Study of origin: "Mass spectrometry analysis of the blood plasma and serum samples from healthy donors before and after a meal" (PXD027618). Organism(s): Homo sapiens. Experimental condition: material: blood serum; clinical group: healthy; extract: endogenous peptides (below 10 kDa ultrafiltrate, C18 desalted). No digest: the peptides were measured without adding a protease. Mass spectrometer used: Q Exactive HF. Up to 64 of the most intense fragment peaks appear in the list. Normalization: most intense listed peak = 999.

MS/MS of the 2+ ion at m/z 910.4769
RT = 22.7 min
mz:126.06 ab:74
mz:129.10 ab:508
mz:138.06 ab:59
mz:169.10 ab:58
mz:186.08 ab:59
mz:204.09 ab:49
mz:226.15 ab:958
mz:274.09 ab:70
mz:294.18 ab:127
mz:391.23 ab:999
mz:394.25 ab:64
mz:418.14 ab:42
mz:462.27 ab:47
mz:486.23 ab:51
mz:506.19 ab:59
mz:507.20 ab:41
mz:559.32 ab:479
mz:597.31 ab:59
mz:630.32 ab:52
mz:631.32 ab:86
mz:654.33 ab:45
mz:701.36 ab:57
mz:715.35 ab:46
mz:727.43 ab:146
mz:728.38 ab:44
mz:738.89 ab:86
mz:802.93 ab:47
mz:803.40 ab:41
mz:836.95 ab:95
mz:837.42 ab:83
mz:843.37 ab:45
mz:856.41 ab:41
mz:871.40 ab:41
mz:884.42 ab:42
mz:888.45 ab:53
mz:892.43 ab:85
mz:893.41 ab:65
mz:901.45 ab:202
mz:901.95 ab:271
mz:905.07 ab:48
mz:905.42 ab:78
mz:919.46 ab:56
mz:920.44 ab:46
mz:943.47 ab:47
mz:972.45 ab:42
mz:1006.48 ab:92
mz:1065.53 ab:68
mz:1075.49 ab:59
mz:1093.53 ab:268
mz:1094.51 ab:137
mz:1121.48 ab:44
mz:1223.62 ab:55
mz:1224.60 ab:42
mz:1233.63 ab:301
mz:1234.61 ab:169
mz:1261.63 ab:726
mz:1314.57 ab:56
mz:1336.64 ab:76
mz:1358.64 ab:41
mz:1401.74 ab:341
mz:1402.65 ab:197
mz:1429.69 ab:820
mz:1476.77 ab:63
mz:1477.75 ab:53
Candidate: NTQPRGPPASSPAPAPKF (0.99)
Molecular formula: C81H126N24O24
Calculated mass: 1818.9377 Da
Error: +0.9 ppm
Intensity explained: 64%
Source protein: Zyxin (ZYX, Q15942)
Organism: Homo sapiens
Precursor neutral mass: 1818.939 Da
Peaks accounted for: 294.18 -> y2, 391.23 -> y3, 462.27 -> y4, 559.32 -> y5, 727.43 -> y7, 1223.62 -> y13, 1476.77 -> y15, 738.89 -> y15(2+), 802.93 -> y16(2+), 597.31 -> b5, 654.33 -> b6, 919.46 -> b9, 1093.53 -> b11, 1261.63 -> b13, 631.32 -> b13(2+), 1429.69 -> b15, 715.35 -> b15(2+), 901.45 -> b9-18, 1233.63 -> a13, 901.95 -> parent-17(2+), 169.10 -> internal PA, 226.15 -> internal PK, 394.25 -> internal PAPK